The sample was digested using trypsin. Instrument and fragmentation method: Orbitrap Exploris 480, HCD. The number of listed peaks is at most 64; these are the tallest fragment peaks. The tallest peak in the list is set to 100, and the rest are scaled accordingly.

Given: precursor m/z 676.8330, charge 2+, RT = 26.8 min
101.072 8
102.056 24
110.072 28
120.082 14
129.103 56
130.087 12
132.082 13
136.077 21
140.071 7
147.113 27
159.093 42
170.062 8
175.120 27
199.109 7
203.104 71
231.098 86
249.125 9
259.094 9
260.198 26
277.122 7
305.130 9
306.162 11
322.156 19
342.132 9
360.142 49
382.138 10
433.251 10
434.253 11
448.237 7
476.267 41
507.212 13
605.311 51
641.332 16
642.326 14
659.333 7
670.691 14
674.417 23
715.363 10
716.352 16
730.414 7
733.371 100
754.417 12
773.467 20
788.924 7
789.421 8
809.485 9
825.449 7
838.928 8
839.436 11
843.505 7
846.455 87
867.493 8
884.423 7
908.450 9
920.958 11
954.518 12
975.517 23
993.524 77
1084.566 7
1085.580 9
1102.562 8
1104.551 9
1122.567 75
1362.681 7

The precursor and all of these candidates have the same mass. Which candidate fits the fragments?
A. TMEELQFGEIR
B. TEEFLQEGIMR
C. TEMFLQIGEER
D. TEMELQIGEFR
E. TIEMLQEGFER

Choose B, TEEFLQEGIMR. b and y ions matched to peaks: 1 for A, 11 for B, 3 for C, 3 for D and 2 for E.

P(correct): 99%
Explained peaks: immonium Q 101.07, immonium E 102.06, immonium F 120.08, y1 175.12, a2 203.10, b2 231.10, int(EF-CO) 249.13, int(EE) 259.09, int(EF) 277.12, y2 306.16, b3-H2O 342.13, b3 360.14, y4 476.27, b4 507.21, y5 605.31, y6-H2O 715.36, y6 733.37, y7 846.46, y8-H2O 975.52, y8 993.52, y9-H2O 1104.55, y9 1122.57